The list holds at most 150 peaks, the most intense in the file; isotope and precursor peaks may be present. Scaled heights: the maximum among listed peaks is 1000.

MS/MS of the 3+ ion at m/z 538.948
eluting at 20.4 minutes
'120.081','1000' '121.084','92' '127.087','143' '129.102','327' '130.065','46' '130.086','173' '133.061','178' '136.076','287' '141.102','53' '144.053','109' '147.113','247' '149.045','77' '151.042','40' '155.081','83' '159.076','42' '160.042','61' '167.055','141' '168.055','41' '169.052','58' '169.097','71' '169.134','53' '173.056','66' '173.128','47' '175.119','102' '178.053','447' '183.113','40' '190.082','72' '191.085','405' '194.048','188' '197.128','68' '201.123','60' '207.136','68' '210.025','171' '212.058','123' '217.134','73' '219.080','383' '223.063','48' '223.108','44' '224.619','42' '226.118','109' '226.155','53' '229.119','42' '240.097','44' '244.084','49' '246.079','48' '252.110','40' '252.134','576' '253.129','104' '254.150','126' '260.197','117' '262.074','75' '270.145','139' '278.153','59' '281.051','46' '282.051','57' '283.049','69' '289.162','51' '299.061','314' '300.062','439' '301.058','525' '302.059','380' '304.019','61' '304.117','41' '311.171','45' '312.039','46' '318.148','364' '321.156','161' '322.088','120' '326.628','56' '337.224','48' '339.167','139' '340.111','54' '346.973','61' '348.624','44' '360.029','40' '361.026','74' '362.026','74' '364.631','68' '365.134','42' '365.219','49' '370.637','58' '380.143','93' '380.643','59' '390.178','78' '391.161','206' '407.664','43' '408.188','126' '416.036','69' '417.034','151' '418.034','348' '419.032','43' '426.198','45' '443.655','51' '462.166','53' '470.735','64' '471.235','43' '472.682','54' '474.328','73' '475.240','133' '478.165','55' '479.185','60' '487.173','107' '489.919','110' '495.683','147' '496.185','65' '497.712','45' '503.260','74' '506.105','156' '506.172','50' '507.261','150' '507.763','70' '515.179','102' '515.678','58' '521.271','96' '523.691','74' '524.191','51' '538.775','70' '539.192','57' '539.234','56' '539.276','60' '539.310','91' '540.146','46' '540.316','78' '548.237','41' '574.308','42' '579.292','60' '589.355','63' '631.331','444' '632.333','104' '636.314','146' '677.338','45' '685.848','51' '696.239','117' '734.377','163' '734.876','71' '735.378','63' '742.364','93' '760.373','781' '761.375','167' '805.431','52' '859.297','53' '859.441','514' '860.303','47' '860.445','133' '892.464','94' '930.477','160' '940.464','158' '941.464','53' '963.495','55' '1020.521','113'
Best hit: FPVNHGASSEDTLLK
Posterior probability: 0.90
Modified residues: none
Calculated mass: 1613.8049 Da
Intensity explained: 19%
Bonds covered: 12 of 14
Observed mass: 1613.822 Da
Order taken from the database: S9-E10, T12-L13
Interpreted peaks:
- 120.08: imm. F
- 121.08: imm. F M+1
- 129.10: y1-H2O+
- 130.09: y1-NH3+
- 147.11: y1+
- 217.13: a2+
- 260.20: y2+
- 318.15: b6-NH3++
- 474.33: y4+
- 489.92: y14+++
- 579.29: y11++
- 589.36: y5+
- 636.31: y12++
- 677.34: y13-NH3++
- 685.85: y13++
- 734.38: y14++
- 734.88: y14++ M+1
- 735.38: y14++ M+2
- 805.43: y7+
- 892.46: y8+
- 963.50: y9+
- 1020.52: y10+

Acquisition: Organism: Homo sapiens. Sample conditions: material: oocyte (single cell); time: metaphase II; treatment: in vivo maturation. Proteins were subjected to digestion with trypsin. Recorded with HCD fragmentation (instrument: Q Exactive HF).